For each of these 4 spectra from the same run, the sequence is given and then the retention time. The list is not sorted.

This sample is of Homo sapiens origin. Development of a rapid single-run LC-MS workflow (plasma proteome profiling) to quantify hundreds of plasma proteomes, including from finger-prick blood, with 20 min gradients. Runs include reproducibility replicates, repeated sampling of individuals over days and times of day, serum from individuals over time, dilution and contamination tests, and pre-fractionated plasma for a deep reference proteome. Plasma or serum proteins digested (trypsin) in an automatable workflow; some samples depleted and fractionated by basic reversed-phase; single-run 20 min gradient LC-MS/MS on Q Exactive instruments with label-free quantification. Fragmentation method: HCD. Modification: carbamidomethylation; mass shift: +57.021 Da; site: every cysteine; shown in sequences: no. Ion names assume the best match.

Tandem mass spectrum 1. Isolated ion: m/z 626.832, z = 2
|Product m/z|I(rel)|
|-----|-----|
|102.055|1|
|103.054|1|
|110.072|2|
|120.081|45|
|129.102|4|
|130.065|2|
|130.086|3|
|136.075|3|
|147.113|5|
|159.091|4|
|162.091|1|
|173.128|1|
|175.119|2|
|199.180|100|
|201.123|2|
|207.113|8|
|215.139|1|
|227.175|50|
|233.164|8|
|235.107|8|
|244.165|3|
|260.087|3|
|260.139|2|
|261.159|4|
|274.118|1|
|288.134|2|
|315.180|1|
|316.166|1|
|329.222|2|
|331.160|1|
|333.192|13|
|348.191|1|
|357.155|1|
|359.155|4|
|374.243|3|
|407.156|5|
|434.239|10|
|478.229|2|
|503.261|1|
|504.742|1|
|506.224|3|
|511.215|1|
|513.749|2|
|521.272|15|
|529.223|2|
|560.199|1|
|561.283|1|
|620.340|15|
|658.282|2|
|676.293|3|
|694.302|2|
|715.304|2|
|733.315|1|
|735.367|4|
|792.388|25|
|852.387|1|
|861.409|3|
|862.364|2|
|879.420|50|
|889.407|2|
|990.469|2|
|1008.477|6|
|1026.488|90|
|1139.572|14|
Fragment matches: 147.113 -> y1, 333.192 -> y2, 434.239 -> y3, 521.272 -> y4, 620.340 -> y5, 735.367 -> y6, 792.388 -> y7, 879.420 -> y8, 1026.488 -> y9, 513.749 -> y9++, 1139.572 -> y10, 227.175 -> b2, 374.243 -> b3, 129.102 -> y1-H2O, 130.086 -> y1-NH3, 315.180 -> y2-H2O, 316.166 -> y2-NH3, 503.261 -> y4-H2O, 861.409 -> y8-H2O, 1008.477 -> y9-H2O, 504.742 -> y9-H2O++, 561.283 -> y10-H2O++, 199.180 -> a2, 207.113 -> FS-CO internal, 233.164 -> LF-CO internal, 235.107 -> FS internal, 260.087 -> SGD internal, 260.139 -> TW-CO internal, 261.159 -> LF internal, 288.134 -> TW internal, 348.191 -> LFS internal, 359.155 -> SGDV internal, 407.156 -> FSGD internal, 120.081 -> imm(F), 159.091 -> imm(W)
Leading candidate: ILFSGDVSTWK
Estimated probability: 99%
RT (min): 89.2

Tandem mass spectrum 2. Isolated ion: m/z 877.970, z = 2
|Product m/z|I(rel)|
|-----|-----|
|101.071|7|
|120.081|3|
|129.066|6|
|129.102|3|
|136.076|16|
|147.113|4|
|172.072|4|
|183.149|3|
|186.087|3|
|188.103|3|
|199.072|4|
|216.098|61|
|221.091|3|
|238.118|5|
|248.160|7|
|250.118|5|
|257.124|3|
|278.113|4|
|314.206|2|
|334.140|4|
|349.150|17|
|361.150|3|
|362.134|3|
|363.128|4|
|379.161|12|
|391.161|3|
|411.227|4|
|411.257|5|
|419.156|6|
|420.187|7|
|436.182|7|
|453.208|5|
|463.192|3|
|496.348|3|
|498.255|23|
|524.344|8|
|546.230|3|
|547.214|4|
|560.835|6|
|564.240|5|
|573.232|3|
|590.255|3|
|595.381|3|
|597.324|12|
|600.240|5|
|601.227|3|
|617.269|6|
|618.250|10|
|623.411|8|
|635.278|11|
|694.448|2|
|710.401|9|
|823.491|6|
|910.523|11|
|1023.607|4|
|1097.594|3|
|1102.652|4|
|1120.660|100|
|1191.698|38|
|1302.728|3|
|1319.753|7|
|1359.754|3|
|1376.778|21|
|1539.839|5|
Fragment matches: 147.113 -> y1, 248.160 -> y2, 411.227 -> y3, 498.255 -> y4, 597.324 -> y5, 710.401 -> y6, 823.491 -> y7, 910.523 -> y8, 1023.607 -> y9, 1120.660 -> y10, 560.835 -> y10++, 1191.698 -> y11, 1319.753 -> y12, 1376.778 -> y13, 1539.839 -> y14, 216.098 -> b2, 379.161 -> b3, 436.182 -> b4, 564.240 -> b5, 635.278 -> b6, 129.102 -> y1-H2O, 1102.652 -> y10-H2O, 1302.728 -> y12-NH3, 1359.754 -> y13-NH3, 199.072 -> b2-NH3, 361.150 -> b3-H2O, 362.134 -> b3-NH3, 419.156 -> b4-NH3, 546.230 -> b5-H2O, 547.214 -> b5-NH3, 617.269 -> b6-H2O, 618.250 -> b6-NH3, 188.103 -> a2, 186.087 -> GQ internal, 221.091 -> YG internal, 250.118 -> NY-CO internal, 257.124 -> GQA internal, 278.113 -> NY internal, 314.206 -> LSL internal, 349.150 -> YGQ internal, 411.257 -> PLSL internal, 420.187 -> YGQA internal, 463.192 -> NYGQ internal, 524.344 -> PLSLL internal, 623.411 -> PLSLLV internal, 101.071 -> imm(Q), 136.076 -> imm(Y)
Leading candidate: TNYGQAPLSLLVSYTK
Estimated probability: 99%
RT (min): 96.8

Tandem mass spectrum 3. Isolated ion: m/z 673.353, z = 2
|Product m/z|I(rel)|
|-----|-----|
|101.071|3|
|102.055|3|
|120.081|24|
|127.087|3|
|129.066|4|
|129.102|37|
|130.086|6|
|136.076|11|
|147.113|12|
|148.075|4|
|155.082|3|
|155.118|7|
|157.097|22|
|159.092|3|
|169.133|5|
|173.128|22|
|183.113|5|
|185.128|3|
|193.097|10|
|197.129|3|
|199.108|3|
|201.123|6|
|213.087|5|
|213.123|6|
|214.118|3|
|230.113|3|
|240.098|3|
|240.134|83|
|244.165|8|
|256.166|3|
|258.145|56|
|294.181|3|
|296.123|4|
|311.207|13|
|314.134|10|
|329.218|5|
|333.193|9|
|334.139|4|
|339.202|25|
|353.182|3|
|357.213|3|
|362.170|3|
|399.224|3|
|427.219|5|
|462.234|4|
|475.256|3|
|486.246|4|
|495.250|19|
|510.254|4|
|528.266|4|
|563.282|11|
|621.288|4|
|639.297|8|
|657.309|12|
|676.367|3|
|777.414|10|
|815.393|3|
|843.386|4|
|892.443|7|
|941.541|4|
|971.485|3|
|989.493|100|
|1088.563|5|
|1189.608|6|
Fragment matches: 147.113 -> y1, 333.193 -> y2, 462.234 -> y3, 563.282 -> y4, 676.367 -> y5, 777.414 -> y6, 892.443 -> y7, 989.493 -> y8, 495.250 -> y8++, 1088.563 -> y9, 1189.608 -> y10, 157.097 -> b2, 258.145 -> b3, 357.213 -> b4, 130.086 -> y1-NH3, 971.485 -> y8-H2O, 486.246 -> y8-H2O++, 240.134 -> b3-H2O, 339.202 -> b4-H2O, 129.102 -> a2, 329.218 -> a4, 169.133 -> VP-CO internal, 173.128 -> VT-CO internal, 183.113 -> VT-H2O internal, 197.129 -> VP internal, 201.123 -> VT internal, 213.087 -> PD internal, 296.123 -> PDT-H2O internal, 314.134 -> PDT internal, 427.219 -> PDTI internal, 528.266 -> PDTIT internal, 657.309 -> PDTITE internal, 102.055 -> imm(E), 159.092 -> imm(W)
Leading candidate: GVTVPDTITEWK
Estimated probability: 99%
RT (min): 86.9

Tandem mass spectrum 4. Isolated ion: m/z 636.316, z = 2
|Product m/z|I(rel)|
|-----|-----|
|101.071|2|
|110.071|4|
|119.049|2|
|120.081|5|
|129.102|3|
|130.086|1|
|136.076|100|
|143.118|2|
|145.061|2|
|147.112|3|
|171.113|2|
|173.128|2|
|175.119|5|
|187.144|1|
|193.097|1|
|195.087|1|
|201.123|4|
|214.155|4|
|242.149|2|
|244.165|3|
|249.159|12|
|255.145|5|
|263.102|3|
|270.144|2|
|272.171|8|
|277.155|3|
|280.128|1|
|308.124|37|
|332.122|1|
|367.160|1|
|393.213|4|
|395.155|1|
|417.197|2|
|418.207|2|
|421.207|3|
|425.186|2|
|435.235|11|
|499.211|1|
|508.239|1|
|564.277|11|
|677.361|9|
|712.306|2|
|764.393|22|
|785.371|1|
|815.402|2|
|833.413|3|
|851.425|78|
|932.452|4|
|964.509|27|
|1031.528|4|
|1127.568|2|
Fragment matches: 175.119 -> y1, 272.171 -> y2, 435.235 -> y3, 564.277 -> y4, 677.361 -> y5, 764.393 -> y6, 851.425 -> y7, 964.509 -> y8, 1127.568 -> y9, 145.061 -> b2, 308.124 -> b3, 421.207 -> b4, 508.239 -> b5, 255.145 -> y2-NH3, 418.207 -> y3-NH3, 833.413 -> y7-H2O, 280.128 -> a3, 393.213 -> a4, 173.128 -> IS-CO internal, 201.123 -> IS internal, 249.159 -> YI-CO internal, 277.155 -> YI internal, 417.197 -> SSLE internal, 136.076 -> imm(Y)
Leading candidate: SGYISSLEYPR
Estimated probability: 99%
RT (min): 76.2